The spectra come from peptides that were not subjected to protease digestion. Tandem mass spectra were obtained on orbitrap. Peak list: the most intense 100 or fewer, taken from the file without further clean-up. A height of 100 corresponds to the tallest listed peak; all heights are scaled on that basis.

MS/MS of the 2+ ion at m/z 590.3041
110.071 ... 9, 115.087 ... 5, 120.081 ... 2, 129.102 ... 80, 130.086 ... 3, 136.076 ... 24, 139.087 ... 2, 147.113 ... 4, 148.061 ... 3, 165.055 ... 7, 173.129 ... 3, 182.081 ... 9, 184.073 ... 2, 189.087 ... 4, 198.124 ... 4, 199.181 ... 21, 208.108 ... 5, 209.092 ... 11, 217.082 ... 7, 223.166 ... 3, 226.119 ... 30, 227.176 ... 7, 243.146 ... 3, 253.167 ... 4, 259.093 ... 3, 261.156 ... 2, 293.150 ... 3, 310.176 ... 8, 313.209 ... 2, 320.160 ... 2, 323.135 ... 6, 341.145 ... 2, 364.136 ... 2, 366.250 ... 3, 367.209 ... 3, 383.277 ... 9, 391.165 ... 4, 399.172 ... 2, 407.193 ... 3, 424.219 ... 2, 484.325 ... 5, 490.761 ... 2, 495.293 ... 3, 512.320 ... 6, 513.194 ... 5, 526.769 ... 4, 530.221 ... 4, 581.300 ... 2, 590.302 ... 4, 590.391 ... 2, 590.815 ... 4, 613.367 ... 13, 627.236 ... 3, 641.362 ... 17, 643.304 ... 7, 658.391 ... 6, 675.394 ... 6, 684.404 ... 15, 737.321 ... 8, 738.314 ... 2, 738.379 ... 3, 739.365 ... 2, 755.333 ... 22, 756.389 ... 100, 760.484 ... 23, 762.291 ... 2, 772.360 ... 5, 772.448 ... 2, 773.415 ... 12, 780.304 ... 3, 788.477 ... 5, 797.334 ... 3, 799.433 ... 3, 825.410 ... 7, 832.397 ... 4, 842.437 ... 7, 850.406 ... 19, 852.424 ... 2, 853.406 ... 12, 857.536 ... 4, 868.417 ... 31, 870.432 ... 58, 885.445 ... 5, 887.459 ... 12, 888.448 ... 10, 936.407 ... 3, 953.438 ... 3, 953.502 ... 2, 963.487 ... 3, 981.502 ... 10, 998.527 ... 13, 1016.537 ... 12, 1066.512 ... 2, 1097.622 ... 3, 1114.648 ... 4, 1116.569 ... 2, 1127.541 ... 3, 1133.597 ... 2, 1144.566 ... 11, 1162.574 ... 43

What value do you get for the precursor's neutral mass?
By the relation M = (m/z − 1.00728) × 2, M is 1178.594 Da.

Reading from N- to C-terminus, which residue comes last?
That is tyrosine (Y).

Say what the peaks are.
182.081 y_1 +Y, 310.176 y_2 +K, 424.219 y_3 +N, 797.334 y_6 +EED, 399.172 y_6^2+, 953.438 y_7 +R, 1066.512 y_8 +L, 227.176 b_2 +LL, 383.277 b_3 +R, 512.320 b_4 +E, 641.362 b_5 +E, 756.389 b_6 +D, 870.432 b_7 +N, 998.527 b_8 +K, 293.150 y_2-NH3, 407.193 y_3-NH3, 780.304 y_6-NH3, 936.407 y_7-NH3, 366.250 b_3-NH3, 495.293 b_4-NH3, 738.379 b_6-H2O, 739.365 b_6-NH3, 852.424 b_7-H2O, 853.406 b_7-NH3, 981.502 b_8-NH3, 490.761 b_8-H2O^2+, 199.181 a_2, 484.325 a_4, 613.367 a_5, 842.437 a_7, 581.300 prec-H2O^2+, 590.302 prec^2+, 530.221 internal REED, 136.076 imm Y

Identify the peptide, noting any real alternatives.
LLREEDNKY [high]